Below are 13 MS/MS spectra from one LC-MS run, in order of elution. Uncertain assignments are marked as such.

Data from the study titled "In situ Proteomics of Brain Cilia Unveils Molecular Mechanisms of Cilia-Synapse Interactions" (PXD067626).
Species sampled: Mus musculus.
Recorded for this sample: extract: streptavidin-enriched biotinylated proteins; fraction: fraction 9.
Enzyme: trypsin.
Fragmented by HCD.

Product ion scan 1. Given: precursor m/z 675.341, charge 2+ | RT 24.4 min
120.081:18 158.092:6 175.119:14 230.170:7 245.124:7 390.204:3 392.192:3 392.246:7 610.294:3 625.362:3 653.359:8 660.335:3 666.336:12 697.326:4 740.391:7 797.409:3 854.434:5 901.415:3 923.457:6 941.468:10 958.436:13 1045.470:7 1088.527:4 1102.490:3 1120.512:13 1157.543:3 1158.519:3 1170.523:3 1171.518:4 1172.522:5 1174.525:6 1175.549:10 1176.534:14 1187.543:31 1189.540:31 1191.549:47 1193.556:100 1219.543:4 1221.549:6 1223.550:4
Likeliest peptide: (tmtpro)-SGGFSGGSFSR (prob. 0.99)
Annotated peaks:
120.081	immonium F
158.092	y1-NH3
175.119	y1
245.124	y2-NH3
392.192	y3-NH3
392.246	b1
610.294	y6
625.362	a4
653.359	b4
666.336	precursor-H2O^2+
697.326	y7
740.391	b5
797.409	b6
854.434	b7
901.415	y9
923.457	b8-H2O
941.468	b8
958.436	y10
1088.527	b9
1157.543	b10-H2O

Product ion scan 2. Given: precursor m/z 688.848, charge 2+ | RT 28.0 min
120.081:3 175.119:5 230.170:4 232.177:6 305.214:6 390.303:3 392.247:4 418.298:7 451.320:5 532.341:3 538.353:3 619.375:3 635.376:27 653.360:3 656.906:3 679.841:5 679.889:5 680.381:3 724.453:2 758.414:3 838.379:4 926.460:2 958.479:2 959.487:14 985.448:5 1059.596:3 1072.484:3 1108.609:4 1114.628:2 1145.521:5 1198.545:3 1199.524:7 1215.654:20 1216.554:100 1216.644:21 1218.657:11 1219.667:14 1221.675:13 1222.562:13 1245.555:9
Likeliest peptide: (tmtpro)-SFGGSSGFGGGR (prob. 0.85)
Annotated peaks:
120.081	immonium F
175.119	y1
305.214	whole tag
392.247	b1
653.360	b4
679.841	precursor-H2O^2+
838.379	y10
985.448	y11

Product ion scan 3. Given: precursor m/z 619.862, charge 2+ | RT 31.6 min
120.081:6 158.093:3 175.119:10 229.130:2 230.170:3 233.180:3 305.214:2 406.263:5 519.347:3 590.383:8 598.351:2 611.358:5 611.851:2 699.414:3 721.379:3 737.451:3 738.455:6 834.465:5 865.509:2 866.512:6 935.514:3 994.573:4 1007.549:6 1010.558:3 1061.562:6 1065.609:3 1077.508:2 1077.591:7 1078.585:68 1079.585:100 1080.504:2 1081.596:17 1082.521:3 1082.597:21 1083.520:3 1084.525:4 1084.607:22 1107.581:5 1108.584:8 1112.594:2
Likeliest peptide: (tmtpro)-TLAFQQAR (prob. 0.85)
Annotated peaks:
120.081	immonium F
158.093	y1-NH3
175.119	y1
229.130	y2-NH3
305.214	whole tag
406.263	b1
519.347	b2
590.383	b3
737.451	b4
865.509	b5

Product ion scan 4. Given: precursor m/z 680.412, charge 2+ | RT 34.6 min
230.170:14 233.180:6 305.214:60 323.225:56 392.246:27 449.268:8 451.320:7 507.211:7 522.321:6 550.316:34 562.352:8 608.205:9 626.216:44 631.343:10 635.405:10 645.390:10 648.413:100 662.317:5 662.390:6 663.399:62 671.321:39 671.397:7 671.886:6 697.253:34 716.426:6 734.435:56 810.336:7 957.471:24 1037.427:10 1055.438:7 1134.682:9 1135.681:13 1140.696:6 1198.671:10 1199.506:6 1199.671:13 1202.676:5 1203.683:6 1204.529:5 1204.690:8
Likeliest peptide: (tmtpro)-SAVSM(ox)LK(tmtpro) (prob. 0.45)
Annotated peaks:
305.214	whole tag
392.246	b1
449.268	y5^2+
451.320	y1
562.352	b3
648.413	precursor-CH4SO^2+
671.397	precursor-H2O^2+
671.886	precursor-NH3^2+

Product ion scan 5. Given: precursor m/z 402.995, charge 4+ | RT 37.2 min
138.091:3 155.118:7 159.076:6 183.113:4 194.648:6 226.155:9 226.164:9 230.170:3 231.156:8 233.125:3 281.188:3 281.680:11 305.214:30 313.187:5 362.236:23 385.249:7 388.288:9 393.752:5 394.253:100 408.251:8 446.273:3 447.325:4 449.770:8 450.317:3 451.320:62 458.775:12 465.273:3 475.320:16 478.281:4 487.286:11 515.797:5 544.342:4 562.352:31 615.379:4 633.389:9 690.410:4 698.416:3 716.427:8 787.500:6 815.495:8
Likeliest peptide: not identified

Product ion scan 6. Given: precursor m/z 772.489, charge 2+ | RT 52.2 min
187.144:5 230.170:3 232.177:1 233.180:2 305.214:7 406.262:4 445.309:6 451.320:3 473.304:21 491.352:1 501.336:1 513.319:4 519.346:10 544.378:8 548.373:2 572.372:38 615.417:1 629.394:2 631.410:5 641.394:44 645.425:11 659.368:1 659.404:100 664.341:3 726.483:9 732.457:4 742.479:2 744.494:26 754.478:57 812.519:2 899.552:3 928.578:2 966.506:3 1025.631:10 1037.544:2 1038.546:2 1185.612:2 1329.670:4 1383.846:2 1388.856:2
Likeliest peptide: (tmtpro)-TLPPVSPPK(tmtpro) (prob. 0.90)
Annotated peaks:
305.214	whole tag
406.262	b1
451.320	y1
491.352	a2
501.336	b2-H2O
513.319	y7^2+
519.346	b2
548.373	y2
645.425	y3
732.457	y4
812.519	b5
899.552	b6
928.578	y6
1025.631	y7

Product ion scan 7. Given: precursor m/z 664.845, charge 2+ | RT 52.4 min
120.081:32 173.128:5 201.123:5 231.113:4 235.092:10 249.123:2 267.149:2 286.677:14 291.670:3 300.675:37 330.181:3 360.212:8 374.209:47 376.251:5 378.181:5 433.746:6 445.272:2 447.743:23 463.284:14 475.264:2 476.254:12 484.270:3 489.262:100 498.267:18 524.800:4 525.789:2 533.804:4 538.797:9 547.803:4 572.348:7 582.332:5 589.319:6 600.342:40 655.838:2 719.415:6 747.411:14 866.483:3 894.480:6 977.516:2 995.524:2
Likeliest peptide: (tmtpro)-ASHFFTVTD (prob. 0.99)
Annotated peaks:
120.081	immonium F
173.128	internal-TV-CO
201.123	internal-TV
231.113	internal-FT-H2O
235.092	y2
249.123	internal-FT
374.209	b4^2+
376.251	b1
445.272	b2-H2O
447.743	b5^2+
463.284	b2
489.262	b6-H2O^2+
498.267	b6^2+
538.797	b7-H2O^2+
547.803	b7^2+
572.348	a3
582.332	b3-H2O
589.319	b8-H2O^2+
600.342	b3
655.838	precursor-H2O^2+
719.415	a4
747.411	b4
866.483	a5
894.480	b5
977.516	b6-H2O
995.524	b6

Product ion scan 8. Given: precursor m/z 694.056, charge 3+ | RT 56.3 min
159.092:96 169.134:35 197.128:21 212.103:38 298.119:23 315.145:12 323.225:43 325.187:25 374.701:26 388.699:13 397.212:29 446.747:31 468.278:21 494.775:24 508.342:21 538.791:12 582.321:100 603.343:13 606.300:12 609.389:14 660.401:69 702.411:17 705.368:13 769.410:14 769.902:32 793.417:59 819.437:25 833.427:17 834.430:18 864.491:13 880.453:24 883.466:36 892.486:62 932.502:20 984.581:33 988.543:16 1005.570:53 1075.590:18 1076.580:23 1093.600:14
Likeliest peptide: none found

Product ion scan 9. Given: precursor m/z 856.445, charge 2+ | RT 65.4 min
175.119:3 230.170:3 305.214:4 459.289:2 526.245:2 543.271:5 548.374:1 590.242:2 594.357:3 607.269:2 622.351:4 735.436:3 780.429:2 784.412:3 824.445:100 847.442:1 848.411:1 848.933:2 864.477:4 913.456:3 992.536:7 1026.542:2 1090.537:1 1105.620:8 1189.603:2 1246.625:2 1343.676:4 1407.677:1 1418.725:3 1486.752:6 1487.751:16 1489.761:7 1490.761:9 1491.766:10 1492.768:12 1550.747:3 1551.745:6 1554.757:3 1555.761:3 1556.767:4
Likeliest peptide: (tmtpro)-PGYLEQLPGM(ox)MR (prob. 0.50); else (tmtpro)-PGYLEQLPGMM(ox)R (prob. 0.45); else (tmtpro)-PGYLEQLP(ox)GMMR (prob. 0.05)
The peaks do not settle the modification site.
Annotated peaks, assuming the first:
175.119	y1
305.214	whole tag
459.289	b2
543.271	y5-CH4SO
590.242	y5-NH3
594.357	a3
607.269	y5
622.351	b3
735.436	b4
784.412	y7-CH4SO
824.445	precursor-CH4SO^2+
847.442	precursor-H2O^2+
848.411	y7
864.477	b5
913.456	y8-CH4SO
992.536	b6
1026.542	y9-CH4SO
1090.537	y9
1105.620	b7
1189.603	y10-CH4SO
1246.625	y11-CH4SO

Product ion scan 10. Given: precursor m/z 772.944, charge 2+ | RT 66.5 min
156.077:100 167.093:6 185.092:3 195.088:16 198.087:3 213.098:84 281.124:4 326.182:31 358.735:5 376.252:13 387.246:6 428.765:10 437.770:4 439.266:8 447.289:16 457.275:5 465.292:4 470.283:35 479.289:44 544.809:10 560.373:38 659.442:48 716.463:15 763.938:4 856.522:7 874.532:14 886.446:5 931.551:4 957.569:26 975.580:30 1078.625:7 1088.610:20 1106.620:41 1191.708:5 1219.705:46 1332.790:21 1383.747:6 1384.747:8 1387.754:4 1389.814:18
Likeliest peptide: (tmtpro)-AALVGGTTMIIGH (prob. 0.99)
Annotated peaks:
156.077	y1
195.088	y2-H2O
213.098	y2
326.182	y3
376.252	b1
439.266	y4
447.289	b2
560.373	b3
659.442	b4
716.463	b5
763.938	precursor-H2O^2+
856.522	b7-H2O
874.532	b7
886.446	y9
957.569	b8-H2O
975.580	b8
1078.625	a9
1088.610	b9-H2O
1106.620	b9
1191.708	a10
1219.705	b10
1332.790	b11
1389.814	b12

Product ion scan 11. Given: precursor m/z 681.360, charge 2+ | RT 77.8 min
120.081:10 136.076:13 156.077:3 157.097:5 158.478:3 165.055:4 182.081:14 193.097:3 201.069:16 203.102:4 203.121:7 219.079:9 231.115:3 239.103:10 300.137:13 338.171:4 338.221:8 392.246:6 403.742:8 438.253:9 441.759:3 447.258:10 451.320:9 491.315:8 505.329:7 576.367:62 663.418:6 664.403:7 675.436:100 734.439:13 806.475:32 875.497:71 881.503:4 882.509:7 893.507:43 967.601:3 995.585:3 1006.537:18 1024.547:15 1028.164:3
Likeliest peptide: (tmtpro)-SLAVMSMVGY (prob. 0.99)
Annotated peaks:
136.076	immonium Y
157.097	internal-VG
182.081	y1
201.069	internal-MS-H2O
203.121	internal-VM-CO
219.079	internal-MS
231.115	internal-VM
239.103	y2
338.171	y3
392.246	b1
505.329	b2
576.367	b3
675.436	b4
806.475	b5
875.497	b6-H2O
893.507	b6
1006.537	b7-H2O
1024.547	b7

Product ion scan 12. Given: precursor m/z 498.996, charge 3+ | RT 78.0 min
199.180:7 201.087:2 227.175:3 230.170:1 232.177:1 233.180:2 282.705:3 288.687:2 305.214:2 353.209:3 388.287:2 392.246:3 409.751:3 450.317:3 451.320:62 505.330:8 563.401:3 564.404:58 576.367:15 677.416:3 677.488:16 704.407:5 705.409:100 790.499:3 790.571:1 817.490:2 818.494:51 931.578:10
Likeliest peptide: (tmtpro)-SLAEILLK(tmtpro) (prob. 0.99)
Annotated peaks:
199.180	internal-IL-CO
201.087	internal-AE
227.175	internal-IL
282.705	y2^2+
305.214	whole tag
392.246	b1
451.320	y1
505.330	b2
564.404	y2
576.367	b3
677.416	a4
677.488	y3
705.409	b4
790.499	a5
790.571	y4
818.494	b5
931.578	b6

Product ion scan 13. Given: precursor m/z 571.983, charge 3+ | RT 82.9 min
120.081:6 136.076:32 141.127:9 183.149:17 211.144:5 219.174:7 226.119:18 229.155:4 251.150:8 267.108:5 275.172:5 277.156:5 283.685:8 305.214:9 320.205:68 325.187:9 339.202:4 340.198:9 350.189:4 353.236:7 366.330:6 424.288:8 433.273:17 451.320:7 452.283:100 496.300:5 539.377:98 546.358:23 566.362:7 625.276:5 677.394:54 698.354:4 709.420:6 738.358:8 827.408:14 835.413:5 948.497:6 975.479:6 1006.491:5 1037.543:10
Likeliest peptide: (tmtpro)-FPQPLNMLEHLA (prob. 0.60)
Annotated peaks:
120.081	immonium F
226.119	y4-H2O^2+
305.214	whole tag
325.187	internal-PLN
339.202	internal-QPL
340.198	y3
424.288	a1
452.283	b1
677.394	b3
698.354	internal-PLNMLE
827.408	y7
1037.543	y9